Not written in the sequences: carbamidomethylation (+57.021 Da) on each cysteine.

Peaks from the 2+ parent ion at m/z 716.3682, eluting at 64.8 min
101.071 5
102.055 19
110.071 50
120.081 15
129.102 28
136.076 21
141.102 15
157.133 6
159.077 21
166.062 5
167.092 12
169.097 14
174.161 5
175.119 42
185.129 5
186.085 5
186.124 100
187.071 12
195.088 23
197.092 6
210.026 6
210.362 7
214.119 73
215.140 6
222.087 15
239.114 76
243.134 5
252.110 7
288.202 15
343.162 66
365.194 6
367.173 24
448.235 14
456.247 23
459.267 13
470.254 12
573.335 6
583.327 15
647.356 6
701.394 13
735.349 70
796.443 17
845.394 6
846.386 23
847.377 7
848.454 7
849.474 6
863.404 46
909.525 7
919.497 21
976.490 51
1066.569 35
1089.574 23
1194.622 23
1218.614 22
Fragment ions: 175.119 is y1, 288.202 is y2, 448.235 is y3, 735.349 is y6, 863.404 is y7, 976.490 is y8, 1089.574 is y9, 1218.614 is y10, 214.119 is b2, 343.162 is b3, 456.247 is b4, 845.394 is y7-H2O, 846.386 is y7-NH3, 197.092 is b2-NH3, 186.124 is a2, 159.077 is int(GT), 215.140 is int(EL-CO), 243.134 is int(EL), 101.071 is immonium Q, 102.055 is immonium E
Likeliest peptide: NVELLQGTECLR, 99%
PTMs: only the fixed ones | Elemental formula: C59H102N18O21S | Theoretical neutral mass: 1430.7188 Da | Error: +2.2 ppm | Cleavages seen: 8 of 11 | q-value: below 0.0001 | Protein match: RNA recognition motif 2 domain-containing protein (BN1205_098960, A0A125YGV3) | Measured neutral mass: 1430.722 Da | Residues the ladder does not order: N1-V2, G7-E9
Further peaks fit a co-eluting peptide: THQFAFLEVNAR (2+, m/z 716.87): 239.114 is b2, 367.173 is b3, 459.267 is y4, 701.394 is y6, 919.497 is y8, 1066.569 is y9, 1194.622 is y10

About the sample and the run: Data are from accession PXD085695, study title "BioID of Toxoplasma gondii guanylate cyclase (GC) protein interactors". Species: Toxoplasma gondii RH. Experimental condition: strain: RH; material: tachyzoites (purified from human foreskin fibroblasts); treatment: biotin 160 µM; time: 18 h; medium: D10 medium on human foreskin fibroblasts; extract: streptavidin pull-down of biotinylated proteins, on-bead trypsin digest. Protease for the digest: trypsin. MS used: Q Exactive.